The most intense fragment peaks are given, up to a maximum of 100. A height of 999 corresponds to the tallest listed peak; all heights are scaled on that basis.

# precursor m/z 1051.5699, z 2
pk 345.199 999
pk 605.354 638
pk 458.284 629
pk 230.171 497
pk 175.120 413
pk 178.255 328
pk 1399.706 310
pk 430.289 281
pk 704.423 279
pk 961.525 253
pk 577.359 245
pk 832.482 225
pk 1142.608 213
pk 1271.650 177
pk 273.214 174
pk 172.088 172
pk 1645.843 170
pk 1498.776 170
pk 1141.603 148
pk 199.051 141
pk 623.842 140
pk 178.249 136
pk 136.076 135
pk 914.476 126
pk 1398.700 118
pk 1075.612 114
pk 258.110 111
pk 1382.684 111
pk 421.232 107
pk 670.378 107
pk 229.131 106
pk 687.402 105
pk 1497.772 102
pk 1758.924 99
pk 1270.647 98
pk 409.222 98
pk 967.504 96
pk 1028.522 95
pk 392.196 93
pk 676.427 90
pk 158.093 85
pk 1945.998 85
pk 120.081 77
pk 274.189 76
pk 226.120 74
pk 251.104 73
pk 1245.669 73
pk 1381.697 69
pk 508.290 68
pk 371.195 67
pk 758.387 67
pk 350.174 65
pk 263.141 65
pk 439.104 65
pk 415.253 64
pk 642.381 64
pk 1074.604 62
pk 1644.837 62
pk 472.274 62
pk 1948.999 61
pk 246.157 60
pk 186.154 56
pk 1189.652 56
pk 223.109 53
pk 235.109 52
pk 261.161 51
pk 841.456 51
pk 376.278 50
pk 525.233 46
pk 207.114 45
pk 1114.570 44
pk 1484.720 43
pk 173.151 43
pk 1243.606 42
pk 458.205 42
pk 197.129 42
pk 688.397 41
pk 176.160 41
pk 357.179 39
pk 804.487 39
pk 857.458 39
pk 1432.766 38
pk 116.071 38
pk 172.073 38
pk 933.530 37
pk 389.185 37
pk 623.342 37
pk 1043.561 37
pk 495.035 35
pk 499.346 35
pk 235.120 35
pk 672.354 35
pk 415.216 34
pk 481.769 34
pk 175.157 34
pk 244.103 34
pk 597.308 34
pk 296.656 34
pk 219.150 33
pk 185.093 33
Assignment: [TMT6plex]-DLFVQELNGVSYVYAR (prob. 99%)
Calculated mass: 2101.1047 Da
Precursor mass error: +9.8 ppm
Intensity explained: 61%
Protein match: Glycine--tRNA ligase beta subunit (glyS, B8FUJ0)
Protein's organism: Desulfitobacterium hafniense
Order taken from the database: S11-Y12
Fragment ions:
* 345.199 = b1
* 605.354 = b3
* 458.284 = b2
* 230.171 = whole tag
* 175.120 = y1
* 430.289 = a2
* 704.423 = b4
* 961.525 = b6
* 577.359 = a3
* 832.482 = b5
* 1498.776 = y13 13C
* 1141.603 = y10
* 136.076 = imm. Y
* 914.476 = y8
* 1398.700 = y12
* 258.110 = QE internal
* 229.131 = y2-NH3
* 1497.772 = y13
* 1270.647 = y11
* 409.222 = y3
* 1028.522 = y9
* 392.196 = y3-NH3
* 676.427 = a4
* 158.093 = y1-NH3
* 120.081 = imm. F
* 251.104 = SY internal
* 1245.669 = b9
* 508.290 = y4
* 371.195 = QEL internal
* 758.387 = y6
* 350.174 = VSY internal
* 263.141 = YV internal
* 1074.604 = b7
* 1644.837 = y14
* 246.157 = y2
* 223.109 = SY-CO internal
* 235.109 = YA internal
* 261.161 = LF internal
* 207.114 = YA-CO internal
* 357.179 = VQE internal
* 804.487 = a5
* 857.458 = y7
* 172.073 = NG internal
* 933.530 = a6

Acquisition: Source species: Desulfitobacterium hafniense DCB-2. The protease used was trypsin. Setup: Orbitrap Fusion Lumos, HCD.